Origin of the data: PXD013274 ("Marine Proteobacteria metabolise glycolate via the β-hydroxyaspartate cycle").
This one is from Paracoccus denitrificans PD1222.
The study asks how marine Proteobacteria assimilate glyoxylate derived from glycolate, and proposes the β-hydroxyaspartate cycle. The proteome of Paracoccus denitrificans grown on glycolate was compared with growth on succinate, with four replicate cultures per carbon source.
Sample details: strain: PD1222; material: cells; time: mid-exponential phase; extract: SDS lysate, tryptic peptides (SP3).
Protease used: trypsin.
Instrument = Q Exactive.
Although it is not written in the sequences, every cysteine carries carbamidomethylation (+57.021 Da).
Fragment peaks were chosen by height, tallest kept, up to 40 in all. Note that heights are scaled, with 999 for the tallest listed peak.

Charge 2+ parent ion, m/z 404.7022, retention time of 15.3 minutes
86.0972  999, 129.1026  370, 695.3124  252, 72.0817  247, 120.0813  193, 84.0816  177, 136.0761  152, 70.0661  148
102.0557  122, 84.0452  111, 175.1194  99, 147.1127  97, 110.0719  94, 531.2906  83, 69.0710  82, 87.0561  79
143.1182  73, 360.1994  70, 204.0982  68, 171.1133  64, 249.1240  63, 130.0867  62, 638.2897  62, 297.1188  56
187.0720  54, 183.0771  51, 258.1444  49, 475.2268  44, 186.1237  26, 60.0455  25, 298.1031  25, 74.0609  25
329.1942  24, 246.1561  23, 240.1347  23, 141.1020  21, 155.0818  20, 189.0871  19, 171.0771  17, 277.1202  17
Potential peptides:
  IGYDNAR: secure, 99%
Mods: none
Molecular formula: C34H53N11O12
Calculated mass: 807.3875 Da
Error: +2.9 ppm
Cleavages seen: 6 of 6
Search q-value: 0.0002
Species: Paracoccus denitrificans
Order not fixed by the main ion series: none
Peaks accounted for: y1 at 175.1194; y2 at 246.1561; y3 at 360.1994; y4 at 475.2268; y5 at 638.2897; y6 at 695.3124; b2 at 171.1133; a2 at 143.1182; imm L/I at 86.0972; imm N at 87.0561; imm Y at 136.0761